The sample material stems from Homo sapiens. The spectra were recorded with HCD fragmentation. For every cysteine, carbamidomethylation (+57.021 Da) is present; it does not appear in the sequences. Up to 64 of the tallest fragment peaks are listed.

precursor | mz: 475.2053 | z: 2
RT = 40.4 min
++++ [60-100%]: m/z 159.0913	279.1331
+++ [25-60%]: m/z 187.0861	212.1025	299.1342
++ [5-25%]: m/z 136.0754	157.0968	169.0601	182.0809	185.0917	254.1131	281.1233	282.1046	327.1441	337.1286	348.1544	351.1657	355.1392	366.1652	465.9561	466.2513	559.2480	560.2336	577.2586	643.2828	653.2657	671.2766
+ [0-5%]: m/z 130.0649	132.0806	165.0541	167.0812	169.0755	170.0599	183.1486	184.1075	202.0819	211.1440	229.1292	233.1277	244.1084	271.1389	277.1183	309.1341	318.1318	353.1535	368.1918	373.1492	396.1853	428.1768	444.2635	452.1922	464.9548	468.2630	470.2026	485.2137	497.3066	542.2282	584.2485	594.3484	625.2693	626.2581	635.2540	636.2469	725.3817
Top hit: EGWPNSPY
Conf.: near certain, 98%
Runners-up: none in contention
Mods: none | Molecular formula: C44H56N10O14 | Calculated monoisotopic mass: 948.3977 Da | Precursor mass error: -1.8 ppm | Explained intensity: 73% | Organism: Homo sapiens
Labelled peaks:
m/z 279.1331: y(2)
m/z 159.0913: immonium W
m/z 299.1342: int(PNS)
m/z 212.1025: int(PN)
m/z 366.1652: y(3)
m/z 281.1233: int(PNS-H2O)
m/z 136.0754: immonium Y
m/z 355.1392: b(3)-H2O
m/z 653.2657: b(6)-H2O
m/z 348.1544: y(3)-H2O
m/z 182.0809: y(1)
m/z 643.2828: a(6)
m/z 577.2586: y(5)
m/z 185.0917: int(SP)
m/z 671.2766: b(6)
m/z 560.2336: y(5)-NH3
m/z 559.2480: y(5)-H2O
m/z 157.0968: int(SP-CO)
m/z 169.0601: b(2)-H2O
m/z 373.1492: b(3)
m/z 202.0819: int(NS)
m/z 244.1084: int(GW)
m/z 184.1075: int(PN-CO)
m/z 167.0812: int(SP-H2O)
m/z 470.2026: b(4)
m/z 485.2137: int(WPNS)
m/z 396.1853: int(PNSP)
m/z 452.1922: b(4)-H2O
m/z 584.2485: b(5)